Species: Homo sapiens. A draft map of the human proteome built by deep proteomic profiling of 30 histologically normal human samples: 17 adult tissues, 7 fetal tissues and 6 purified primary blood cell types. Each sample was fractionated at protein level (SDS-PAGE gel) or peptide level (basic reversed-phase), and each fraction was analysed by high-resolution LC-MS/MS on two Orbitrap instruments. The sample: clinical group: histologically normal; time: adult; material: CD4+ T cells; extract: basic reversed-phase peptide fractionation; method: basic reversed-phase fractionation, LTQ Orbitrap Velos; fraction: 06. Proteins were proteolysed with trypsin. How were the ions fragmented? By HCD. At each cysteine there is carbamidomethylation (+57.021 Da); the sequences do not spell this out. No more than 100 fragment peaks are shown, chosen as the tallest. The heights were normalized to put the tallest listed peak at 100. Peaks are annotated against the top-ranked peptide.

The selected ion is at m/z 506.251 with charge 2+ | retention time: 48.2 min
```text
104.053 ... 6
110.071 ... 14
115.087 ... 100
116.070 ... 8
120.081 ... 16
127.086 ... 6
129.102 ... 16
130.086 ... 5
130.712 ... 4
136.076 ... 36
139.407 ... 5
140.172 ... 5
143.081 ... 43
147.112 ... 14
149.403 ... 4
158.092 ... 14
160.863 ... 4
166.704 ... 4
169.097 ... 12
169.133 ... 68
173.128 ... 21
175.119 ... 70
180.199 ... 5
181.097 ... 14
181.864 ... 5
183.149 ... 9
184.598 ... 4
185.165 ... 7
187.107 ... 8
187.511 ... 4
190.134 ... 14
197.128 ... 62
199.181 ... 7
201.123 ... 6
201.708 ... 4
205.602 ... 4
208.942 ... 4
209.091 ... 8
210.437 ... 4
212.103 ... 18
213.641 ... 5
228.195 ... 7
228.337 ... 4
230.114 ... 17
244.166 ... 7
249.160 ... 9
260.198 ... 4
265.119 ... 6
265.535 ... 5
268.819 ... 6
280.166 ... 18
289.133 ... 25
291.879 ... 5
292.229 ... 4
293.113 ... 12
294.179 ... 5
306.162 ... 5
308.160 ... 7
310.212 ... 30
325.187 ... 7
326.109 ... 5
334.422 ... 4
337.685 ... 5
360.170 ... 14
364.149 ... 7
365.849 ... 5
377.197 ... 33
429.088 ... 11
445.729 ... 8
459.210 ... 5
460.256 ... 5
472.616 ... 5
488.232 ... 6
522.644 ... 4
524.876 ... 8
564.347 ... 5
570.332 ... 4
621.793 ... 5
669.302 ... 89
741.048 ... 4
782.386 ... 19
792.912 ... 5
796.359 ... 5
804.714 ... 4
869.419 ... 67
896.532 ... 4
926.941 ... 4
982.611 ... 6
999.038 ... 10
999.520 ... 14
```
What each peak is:
175.119,y1 +R
306.162,y2 +M
377.197,y3 +A
669.302,y5 +YE
782.386,y6 +I
869.419,y7 +S
143.081,b1 +(+43.01)-V
230.114,b2 +S
158.092,y1-NH3
289.133,y2-NH3
360.170,y3-NH3
488.232,y4-H2O
212.103,b2-H2O
325.187,b3-H2O
115.087,a1
173.128,internal SI-CO
201.123,internal SI
265.119,internal YE-CO
293.113,internal YE
364.149,internal YEA
104.053,imm(M)
136.076,imm(Y)
Suggested sequence: (+43.01)-VSIYEAMR, 99%
Mods: carbamylation on the N-terminus; Species: Homo sapiens; Neutral mass: 1010.487 Da; Residues the ladder does not order: Y4-E5